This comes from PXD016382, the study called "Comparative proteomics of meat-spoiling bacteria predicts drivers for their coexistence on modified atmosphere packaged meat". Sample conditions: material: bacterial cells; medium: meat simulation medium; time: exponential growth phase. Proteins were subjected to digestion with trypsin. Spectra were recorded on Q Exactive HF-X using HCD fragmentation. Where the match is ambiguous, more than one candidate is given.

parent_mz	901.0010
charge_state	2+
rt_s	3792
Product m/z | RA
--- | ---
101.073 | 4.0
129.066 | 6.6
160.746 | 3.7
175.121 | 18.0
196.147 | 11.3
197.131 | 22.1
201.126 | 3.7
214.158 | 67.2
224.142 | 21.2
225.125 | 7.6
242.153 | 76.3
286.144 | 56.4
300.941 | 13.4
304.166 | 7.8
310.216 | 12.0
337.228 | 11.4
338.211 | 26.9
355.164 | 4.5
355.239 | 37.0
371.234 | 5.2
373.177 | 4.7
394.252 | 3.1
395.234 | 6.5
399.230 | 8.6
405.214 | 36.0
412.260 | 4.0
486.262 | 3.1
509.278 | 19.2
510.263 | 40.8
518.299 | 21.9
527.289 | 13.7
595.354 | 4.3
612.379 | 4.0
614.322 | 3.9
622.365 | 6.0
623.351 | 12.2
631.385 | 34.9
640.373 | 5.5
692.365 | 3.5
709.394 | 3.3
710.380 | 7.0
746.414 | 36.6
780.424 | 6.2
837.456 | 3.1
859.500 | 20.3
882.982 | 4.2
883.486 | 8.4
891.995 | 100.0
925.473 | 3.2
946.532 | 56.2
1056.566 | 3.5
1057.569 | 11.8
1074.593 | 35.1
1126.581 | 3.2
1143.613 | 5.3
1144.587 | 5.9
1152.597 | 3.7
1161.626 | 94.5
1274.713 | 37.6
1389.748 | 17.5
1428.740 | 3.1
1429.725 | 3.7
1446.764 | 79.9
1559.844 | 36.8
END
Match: QLIGDLSQSIDLLTER
Probability correct: 0.99
Molecular formula: C77H133N21O28
Precursor mass error: +13.6 ppm
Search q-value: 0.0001
Neutral mass: 1799.987 Da
Assignments: 101.073 a(1), 175.121 y(1), 201.126 int LS, 214.158 a(2), 224.142 b(2)-H2O, 225.125 b(2)-NH3, 242.153 b(2), 286.144 int IGD, 304.166 y(2), 337.228 b(3)-H2O, 338.211 b(3)-NH3, 355.239 b(3), 373.177 int GDLS, 394.252 b(4)-H2O, 395.234 b(4)-NH3, 399.230 int LIGD, 405.214 y(3), 412.260 b(4), 509.278 b(5)-H2O, 510.263 b(5)-NH3, 518.299 y(4), 527.289 b(5), 612.379 a(6), 622.365 b(6)-H2O, 623.351 b(6)-NH3, 631.385 y(5), 640.373 b(6), 709.394 b(7)-H2O, 710.380 b(7)-NH3, 746.414 y(6), 780.424 y(14)++, 837.456 b(8)-H2O, 859.500 y(7), 891.995 prec-H2O++, 925.473 b(9)-NH3, 946.532 y(8), 1057.569 y(9)-NH3, 1074.593 y(9), 1143.613 y(10)-H2O, 1152.597 b(11)-H2O, 1161.626 y(10), 1274.713 y(11), 1389.748 y(12), 1428.740 y(13)-H2O, 1429.725 y(13)-NH3, 1446.764 y(13), 1559.844 y(14)